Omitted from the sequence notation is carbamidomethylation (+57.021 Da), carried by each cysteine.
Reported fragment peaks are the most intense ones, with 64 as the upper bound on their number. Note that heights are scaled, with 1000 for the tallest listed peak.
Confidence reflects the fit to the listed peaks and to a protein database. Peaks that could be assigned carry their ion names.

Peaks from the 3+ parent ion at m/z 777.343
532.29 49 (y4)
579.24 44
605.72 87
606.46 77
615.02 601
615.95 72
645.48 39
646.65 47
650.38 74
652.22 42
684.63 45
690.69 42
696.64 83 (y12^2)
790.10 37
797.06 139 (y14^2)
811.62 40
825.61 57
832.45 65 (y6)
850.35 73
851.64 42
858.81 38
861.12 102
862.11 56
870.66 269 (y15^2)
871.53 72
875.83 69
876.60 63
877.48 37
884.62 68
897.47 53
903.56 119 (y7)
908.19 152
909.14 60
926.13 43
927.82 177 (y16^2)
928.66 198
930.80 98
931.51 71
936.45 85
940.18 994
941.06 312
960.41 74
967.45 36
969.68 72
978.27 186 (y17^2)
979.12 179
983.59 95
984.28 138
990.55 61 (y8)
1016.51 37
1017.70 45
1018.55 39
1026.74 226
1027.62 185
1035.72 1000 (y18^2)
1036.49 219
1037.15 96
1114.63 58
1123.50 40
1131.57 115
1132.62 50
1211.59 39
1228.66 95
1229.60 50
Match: LM[Oxidation]NTDFNSTTAQSAYHNENR [0.99]
Mods: oxidation on M2
Elemental formula: C95H144N30O37S
Monoisotopic mass: 2329.0029 Da
Cleavages seen: 10 of 19
Observed mass: 2329.007 Da
Order taken from the database: L1-M2, N7-S8, T9-Q12, Y15-H16, N17-R20

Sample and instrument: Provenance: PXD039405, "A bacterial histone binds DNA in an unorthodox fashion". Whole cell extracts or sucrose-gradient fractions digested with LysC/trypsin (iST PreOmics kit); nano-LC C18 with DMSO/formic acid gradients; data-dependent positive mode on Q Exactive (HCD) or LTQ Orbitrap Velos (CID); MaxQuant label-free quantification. Conditions of this sample: organism: Bdellovibrio bacteriovorus; material: cells; extract: sucrose gradient top fraction (soluble cytosolic proteins); method: LTQ Orbitrap Velos, CID, 120 min stepped gradient. Proteolytic enzyme: trypsin. Fragmentation | CID. Expect fragment mass errors of up to 0.5 m/z.